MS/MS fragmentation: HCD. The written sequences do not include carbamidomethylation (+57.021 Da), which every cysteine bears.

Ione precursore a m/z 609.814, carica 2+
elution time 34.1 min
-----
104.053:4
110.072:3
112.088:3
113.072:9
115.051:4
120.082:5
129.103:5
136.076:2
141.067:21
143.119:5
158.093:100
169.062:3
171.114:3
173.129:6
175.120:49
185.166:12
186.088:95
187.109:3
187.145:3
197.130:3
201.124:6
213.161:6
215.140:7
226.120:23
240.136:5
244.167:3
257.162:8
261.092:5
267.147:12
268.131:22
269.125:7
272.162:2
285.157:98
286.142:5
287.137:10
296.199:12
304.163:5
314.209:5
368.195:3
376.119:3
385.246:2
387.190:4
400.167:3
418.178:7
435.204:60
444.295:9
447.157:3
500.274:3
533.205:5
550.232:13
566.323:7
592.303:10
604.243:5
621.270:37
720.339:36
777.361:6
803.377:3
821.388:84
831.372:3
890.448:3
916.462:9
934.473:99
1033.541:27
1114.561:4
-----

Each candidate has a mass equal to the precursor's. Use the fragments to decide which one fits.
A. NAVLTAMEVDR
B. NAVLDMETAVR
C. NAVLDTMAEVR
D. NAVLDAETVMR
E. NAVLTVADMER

E fits best. Per candidate, the matched b and y ions number 7 for A, 6 for B, 6 for C, 6 for D and 11 for E.

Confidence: 0.99
Peak annotations: 175.120 [y1], 304.163 [y2], 435.204 [y3], 550.232 [y4], 621.270 [y5], 720.339 [y6], 821.388 [y7], 934.473 [y8], 1033.541 [y9], 186.088 [b2], 285.157 [b3], 287.137 [y2-17], 418.178 [y3-17], 533.205 [y4-17], 604.243 [y5-17], 803.377 [y7-18], 916.462 [y8-18], 169.062 [b2-17], 267.147 [b3-18], 268.131 [b3-17], 158.093 [a2], 257.162 [a3], 143.119 [int(AV-28)], 171.114 [int(AV)], 173.129 [int(TV-28)], 185.166 [int(VL-28)], 187.145 [int(LT-28)], 197.130 [int(LT-18)], 201.124 [int(TV)], 213.161 [int(VL)], 215.140 [int(LT)], 261.092 [int(ME)], 272.162 [int(TVA)], 286.142 [int(VAD)], 296.199 [int(VLT-18)], 314.209 [int(VLT)], 376.119 [int(DME)], 385.246 [int(AVLT)], 387.190 [int(TVAD)], 447.157 [int(ADME)], 104.053 [imm. M], 112.088 [imm. R-17]